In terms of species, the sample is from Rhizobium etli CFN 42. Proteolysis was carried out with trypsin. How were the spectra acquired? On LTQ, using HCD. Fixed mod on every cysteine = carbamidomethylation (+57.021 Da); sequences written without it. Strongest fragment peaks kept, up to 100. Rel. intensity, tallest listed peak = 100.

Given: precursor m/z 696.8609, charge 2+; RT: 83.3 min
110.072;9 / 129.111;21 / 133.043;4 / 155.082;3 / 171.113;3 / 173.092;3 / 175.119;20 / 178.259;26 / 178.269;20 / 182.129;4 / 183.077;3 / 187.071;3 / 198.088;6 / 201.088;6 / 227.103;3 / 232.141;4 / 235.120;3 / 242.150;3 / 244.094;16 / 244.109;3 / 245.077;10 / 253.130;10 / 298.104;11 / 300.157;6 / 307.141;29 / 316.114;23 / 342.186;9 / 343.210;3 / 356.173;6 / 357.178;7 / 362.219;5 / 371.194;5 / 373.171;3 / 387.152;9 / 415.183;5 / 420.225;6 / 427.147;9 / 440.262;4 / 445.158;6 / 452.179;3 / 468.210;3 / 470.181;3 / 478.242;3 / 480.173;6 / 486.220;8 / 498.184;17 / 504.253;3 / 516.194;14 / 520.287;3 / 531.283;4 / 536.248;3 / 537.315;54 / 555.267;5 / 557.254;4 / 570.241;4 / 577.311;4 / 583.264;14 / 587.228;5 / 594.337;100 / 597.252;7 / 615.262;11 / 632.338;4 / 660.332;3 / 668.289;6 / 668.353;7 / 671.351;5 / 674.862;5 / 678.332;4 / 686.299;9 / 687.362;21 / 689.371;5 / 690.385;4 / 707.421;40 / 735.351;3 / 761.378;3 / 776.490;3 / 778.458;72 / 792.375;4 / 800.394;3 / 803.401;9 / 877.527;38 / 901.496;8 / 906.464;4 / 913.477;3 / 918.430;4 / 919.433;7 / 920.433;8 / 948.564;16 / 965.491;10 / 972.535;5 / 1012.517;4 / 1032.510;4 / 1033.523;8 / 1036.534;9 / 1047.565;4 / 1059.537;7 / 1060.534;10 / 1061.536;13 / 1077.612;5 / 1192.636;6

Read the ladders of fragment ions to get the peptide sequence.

Precursor (2+) at m/z 696.8609: neutral mass 1391.707 Da.

The y-ion series, read from the C-terminus, with a start of 19.018 (water plus a proton):
y1 175.119: +156.101 = R
y3 343.210: +168.091 = a gap that fits A + P (order open)
y4 440.262: +97.052 = P
y5 537.315: +97.053 = P
y6 594.337: +57.022 = G
y7 707.421: +113.084 = L/I
y8 778.458: +71.037 = A
y9 877.527: +99.069 = V
y10 948.564: +71.037 = A
y11 1077.612: +129.048 = E
y12 1192.636: +115.024 = D
Final y -> MH+: 200.08 = a gap that fits A + E (order open)

The b series is read from the N-terminus and starts from a proton (1.007):
b2 201.088: +200.081 = a gap that fits A + E (order open)
b3 316.114: +115.026 = D
b4 445.158: +129.044 = E
b5 516.194: +71.036 = A
b6 615.262: +99.068 = V
b7 686.299: +71.037 = A

Reading, N- to C-terminus: <200.081>DEAVALGPP<168.091>R (unresolved stretches are given as masses). Any L could be I.

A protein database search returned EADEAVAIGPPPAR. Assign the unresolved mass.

200.081 Da is EA, whose residues add up to 200.080.
168.091 Da is PA, whose residues add up to 168.090.
Whole peptide: calculated 1391.704 Da, measured 1391.707.

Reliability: firm, 99%
Fragment annotation:
175.119 y1+
343.210 y3+
440.262 y4+
537.315 y5+
594.337 y6+
707.421 y7+
778.458 y8+
877.527 y9+
948.564 y10+
1077.612 y11+
1192.636 y12+
632.338 y13++
201.088 b2+
316.114 b3+
445.158 b4+
516.194 b5+
615.262 b6+
686.299 b7+
520.287 y5-NH3+
577.311 y6-NH3+
183.077 b2-H2O+
298.104 b3-H2O+
427.147 b4-H2O+
498.184 b5-H2O+
597.252 b6-H2O+
668.289 b7-H2O+
1032.510 b11-H2O+
173.092 a2+
155.082 internal-GP
171.113 internal-AV
187.071 internal-AD
242.150 internal-AVA
245.077 internal-DE
300.157 internal-EAV
371.194 internal-EAVA
387.152 internal-ADEA
415.183 internal-DEAV